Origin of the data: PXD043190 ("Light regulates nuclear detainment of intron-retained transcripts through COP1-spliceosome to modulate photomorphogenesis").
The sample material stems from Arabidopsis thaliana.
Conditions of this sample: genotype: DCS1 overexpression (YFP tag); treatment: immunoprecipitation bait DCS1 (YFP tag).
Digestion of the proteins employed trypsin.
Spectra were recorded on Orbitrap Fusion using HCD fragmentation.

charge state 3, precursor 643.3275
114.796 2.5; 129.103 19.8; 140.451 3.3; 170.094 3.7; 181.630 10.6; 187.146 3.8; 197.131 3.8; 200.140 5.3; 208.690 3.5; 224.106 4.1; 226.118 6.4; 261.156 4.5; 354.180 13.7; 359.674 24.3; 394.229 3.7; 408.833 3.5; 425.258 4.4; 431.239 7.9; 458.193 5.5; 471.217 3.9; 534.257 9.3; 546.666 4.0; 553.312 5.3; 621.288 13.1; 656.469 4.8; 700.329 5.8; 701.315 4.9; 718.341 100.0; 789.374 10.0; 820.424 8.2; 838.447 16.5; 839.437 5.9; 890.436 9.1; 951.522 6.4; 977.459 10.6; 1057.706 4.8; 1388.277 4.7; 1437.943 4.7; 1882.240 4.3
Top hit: AKPQQPSTLSTAPSGSENK - very high
Molecular formula: C80H134N24O31 | Calculated monoisotopic mass: 1926.9647 Da | Error: -2.1 ppm | Bonds covered: 11 of 18
Annotated peaks: y1-H2O (129.103), b2 (200.140), PQ internal (226.118), y2 (261.156), PQQ internal (354.180), y7++ (359.674), b4 (425.258), PSGSE internal (458.193), y5 (534.257), b5 (553.312), y6 (621.288), y7-H2O (700.329), y7-NH3 (701.315), y7 (718.341), y8 (789.374), b8 (838.447), y9 (890.436), b9 (951.522), y10 (977.459)